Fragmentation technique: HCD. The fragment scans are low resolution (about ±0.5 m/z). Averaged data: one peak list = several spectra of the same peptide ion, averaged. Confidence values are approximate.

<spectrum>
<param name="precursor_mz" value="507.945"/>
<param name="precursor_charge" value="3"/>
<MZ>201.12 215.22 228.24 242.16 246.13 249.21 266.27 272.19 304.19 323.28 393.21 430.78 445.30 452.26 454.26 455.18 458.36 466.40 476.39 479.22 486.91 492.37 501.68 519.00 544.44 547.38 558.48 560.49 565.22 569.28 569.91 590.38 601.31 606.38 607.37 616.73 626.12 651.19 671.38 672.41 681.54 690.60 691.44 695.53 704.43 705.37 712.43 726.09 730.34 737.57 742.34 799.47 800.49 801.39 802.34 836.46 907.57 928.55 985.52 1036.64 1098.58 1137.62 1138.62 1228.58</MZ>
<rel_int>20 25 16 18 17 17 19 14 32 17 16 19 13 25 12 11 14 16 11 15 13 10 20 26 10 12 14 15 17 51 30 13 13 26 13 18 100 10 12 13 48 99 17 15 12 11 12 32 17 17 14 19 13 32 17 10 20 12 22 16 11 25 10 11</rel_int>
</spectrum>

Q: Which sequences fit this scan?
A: {"AAELTEALRDEGL[Label:13C(6)]K": "confident, 99%"}

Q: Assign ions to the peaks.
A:
- y2-NH3, 249.21
- y2, 266.27
- b3, 272.19
- y3, 323.28
- y4, 452.26
- y8^2, 454.26
- y9^2, 519.00
- y10^2, 569.28
- y11^2, 626.12
- y12-H2O^2, 681.54
- y12^2, 690.60
- y13^2, 726.09
- b8, 799.47
- b8 13C, 800.49
- y7, 836.46
- y8, 907.57
- y9, 1036.64
- y10, 1137.62
- y10 13C, 1138.62

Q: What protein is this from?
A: Iron-sulfur cluster assembly protein SufD (sufD, P77689), residues 394 to 407.

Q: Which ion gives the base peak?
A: The ion y11^2 accounts for m/z 626.12: the last 11 residues (LTEALRDEGLK), charge 2+.

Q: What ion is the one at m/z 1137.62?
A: The peak at m/z 1137.62 is the ion y10, which here means the last 10 residues (TEALRDEGLK), charge 1+.